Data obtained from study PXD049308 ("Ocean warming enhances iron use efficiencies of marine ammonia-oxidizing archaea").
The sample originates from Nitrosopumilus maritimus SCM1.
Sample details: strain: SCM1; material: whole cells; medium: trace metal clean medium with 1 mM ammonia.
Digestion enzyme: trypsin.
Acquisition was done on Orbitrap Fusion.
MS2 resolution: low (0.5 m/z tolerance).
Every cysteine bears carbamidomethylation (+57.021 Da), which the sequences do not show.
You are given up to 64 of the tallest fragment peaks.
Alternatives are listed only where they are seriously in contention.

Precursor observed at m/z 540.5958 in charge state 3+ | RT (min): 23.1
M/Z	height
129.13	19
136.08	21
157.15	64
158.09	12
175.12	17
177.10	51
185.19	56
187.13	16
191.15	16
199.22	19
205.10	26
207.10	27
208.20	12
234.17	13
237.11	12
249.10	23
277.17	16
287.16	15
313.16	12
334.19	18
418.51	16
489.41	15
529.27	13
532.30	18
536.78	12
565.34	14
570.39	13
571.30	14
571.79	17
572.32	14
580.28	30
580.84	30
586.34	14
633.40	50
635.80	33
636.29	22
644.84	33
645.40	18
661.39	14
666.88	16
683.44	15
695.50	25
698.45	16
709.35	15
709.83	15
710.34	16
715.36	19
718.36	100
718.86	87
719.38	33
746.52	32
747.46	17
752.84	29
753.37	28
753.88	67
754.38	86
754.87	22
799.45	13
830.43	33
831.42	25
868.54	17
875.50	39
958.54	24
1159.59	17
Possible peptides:
1) LAFESNKDETYFR (prob. 0.99)
PTMs: none | Precursor mass error: +1.7 ppm | Share of listed intensity explained: 31% | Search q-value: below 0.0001 | Organism: Nitrosopumilus maritimus | Order not shown by the fragments: T10-F12
Fragment annotation: imm(Y) (136.08); a2 or y1-H2O (157.15); y1 (175.12); b2 (185.19); y8++ (536.78); y9++ (580.28); y4 (586.34); y10++ (644.84); y5-NH3 (698.45); y5 (715.36); y11++ (718.36); y12++ (753.88); y6 (830.43); y7 (958.54); y9 (1159.59)